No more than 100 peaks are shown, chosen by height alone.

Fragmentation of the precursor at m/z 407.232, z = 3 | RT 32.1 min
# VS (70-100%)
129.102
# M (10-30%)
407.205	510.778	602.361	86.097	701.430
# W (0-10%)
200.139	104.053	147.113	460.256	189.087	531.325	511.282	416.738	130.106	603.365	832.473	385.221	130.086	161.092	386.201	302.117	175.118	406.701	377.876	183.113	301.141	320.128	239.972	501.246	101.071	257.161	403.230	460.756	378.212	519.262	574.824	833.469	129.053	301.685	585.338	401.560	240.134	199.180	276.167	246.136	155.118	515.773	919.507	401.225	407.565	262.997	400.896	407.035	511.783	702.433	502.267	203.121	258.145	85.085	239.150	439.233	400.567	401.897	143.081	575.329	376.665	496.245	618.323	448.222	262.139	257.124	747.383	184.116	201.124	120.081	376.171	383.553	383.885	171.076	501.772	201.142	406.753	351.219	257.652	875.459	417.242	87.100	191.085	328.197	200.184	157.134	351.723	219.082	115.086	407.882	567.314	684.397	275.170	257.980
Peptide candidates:
  AKTSMVAKQQK - 99%
From protein: Small ribosomal subunit protein uS14B (rpsZ, P66411)
Residues: 2-12
Organism: Staphylococcus aureus
Fragment ions: 101.071 imm(Q); 104.053 imm(M); 129.102 y1-H2O; 130.086 y1-NH3; 130.106 y1-H2O iso1; 147.113 y1; 183.113 b2-NH3; 200.139 b2; 201.142 b2 iso1; 257.161 y2-H2O; 257.652 y4-NH3²⁺; 258.145 y2-NH3; 275.170 y2; 301.685 y5²⁺; 302.117 internal TSM-H2O; 320.128 internal TSM; 328.197 internal AKQ; 351.219 y6²⁺; 351.723 y6²⁺ iso1; 383.553 y10³⁺; 383.885 y10³⁺ iso1; 385.221 y3-H2O; 386.201 y3-NH3; 401.225 prec-H2O³⁺; 401.560 prec-NH3³⁺; 401.897 prec-NH3³⁺ iso1; 403.230 y3; 416.738 y7²⁺; 417.242 y7²⁺ iso1; 448.222 internal KTSM; 460.256 y8²⁺; 460.756 y8²⁺ iso1; 501.246 b5-H2O; 501.772 y9-H2O²⁺; 502.267 y9-NH3²⁺; 510.778 y9²⁺; 511.282 y9²⁺ iso1; 511.783 y9²⁺ iso2; 519.262 b5; 531.325 y4; 574.824 y10²⁺; 575.329 y10²⁺ iso1; 585.338 y5-NH3; 602.361 y5; 603.365 y5 iso1; 618.323 b6; 684.397 y6-NH3; 701.430 y6; 702.433 y6 iso1; 832.473 y7; 833.469 y7 iso1; 919.507 y8

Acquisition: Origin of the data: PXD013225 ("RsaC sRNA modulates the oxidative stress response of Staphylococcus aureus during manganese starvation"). Sample origin: Staphylococcus aureus. Conditions of this sample: material: cytoplasmic proteins; method: label-free nanoLC-MS/MS. Enzyme: trypsin.